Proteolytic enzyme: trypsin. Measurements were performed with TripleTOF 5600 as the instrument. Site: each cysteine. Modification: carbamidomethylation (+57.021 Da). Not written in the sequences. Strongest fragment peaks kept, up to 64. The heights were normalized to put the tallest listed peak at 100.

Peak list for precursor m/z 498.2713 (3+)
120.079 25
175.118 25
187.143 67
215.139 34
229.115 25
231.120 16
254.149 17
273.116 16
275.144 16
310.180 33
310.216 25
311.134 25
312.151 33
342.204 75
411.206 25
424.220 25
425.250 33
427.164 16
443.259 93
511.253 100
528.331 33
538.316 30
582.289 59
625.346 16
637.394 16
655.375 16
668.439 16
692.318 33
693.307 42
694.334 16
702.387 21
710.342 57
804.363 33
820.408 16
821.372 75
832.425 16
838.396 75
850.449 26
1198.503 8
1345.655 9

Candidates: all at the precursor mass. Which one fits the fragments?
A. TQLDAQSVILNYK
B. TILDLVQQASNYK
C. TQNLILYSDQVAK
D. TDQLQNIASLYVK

B
Totals of matched b and y ions: 2 for A, 8 for B, 0 for C and 0 for D.

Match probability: 99%
Ions assigned: 187.143: a2, 215.139: b2, 310.180: y2, 310.216: b3-H2O, 342.204: internal-ILD, 424.220: y3, 443.259: b4, 511.253: y4, 538.316: b5-H2O, 582.289: y5, 637.394: b6-H2O, 693.307: y6-NH3, 710.342: y6, 820.408: y7-H2O, 821.372: y7-NH3, 838.396: y7